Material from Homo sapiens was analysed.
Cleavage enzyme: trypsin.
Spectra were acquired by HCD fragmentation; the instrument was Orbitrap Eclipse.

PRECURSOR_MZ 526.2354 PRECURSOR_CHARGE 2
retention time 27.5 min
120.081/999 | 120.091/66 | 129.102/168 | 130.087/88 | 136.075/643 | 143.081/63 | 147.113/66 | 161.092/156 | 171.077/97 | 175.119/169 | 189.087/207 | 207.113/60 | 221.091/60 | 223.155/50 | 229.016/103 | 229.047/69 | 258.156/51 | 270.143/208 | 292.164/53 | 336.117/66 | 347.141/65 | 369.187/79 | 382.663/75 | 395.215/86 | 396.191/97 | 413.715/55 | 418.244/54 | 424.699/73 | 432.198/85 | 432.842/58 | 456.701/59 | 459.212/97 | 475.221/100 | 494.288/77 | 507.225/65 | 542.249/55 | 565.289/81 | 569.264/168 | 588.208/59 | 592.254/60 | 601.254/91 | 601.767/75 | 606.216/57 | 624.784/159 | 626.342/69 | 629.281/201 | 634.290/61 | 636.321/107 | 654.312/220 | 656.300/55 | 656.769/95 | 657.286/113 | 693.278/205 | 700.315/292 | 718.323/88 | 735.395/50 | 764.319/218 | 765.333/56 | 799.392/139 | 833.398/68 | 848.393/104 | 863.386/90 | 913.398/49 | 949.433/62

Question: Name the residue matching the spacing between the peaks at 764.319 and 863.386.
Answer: A gap of 99.067 fits valine (V), residue mass 99.068.

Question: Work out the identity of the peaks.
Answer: y6-CH4SO (700.315), y6 (764.319), b3-H2O (270.143), b2 (189.087), y5 (693.278), y5-CH4SO (629.281), y1 (175.119), a2 (161.092), y7-CH4SO (799.392), y3 (459.212), b2-H2O (171.077), y7 (863.386), y3-CH4SO (395.215), y7²⁺ (432.198), y6²⁺ (382.663), y5²⁺ (347.141), y4-CH4SO (542.249)

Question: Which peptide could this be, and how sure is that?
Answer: STVASM[Oxidation]M[Oxidation]HR [99%]

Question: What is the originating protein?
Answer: Calcium/calmodulin-dependent protein kinase type II subunit beta (CAMK2B, Q13554), residues 276 to 284; the same sequence is also encoded elsewhere (other genes: 2).

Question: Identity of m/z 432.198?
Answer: For m/z 432.198, the assignment is y7²⁺: the last 7 residues (VASMMHR), charge 2+.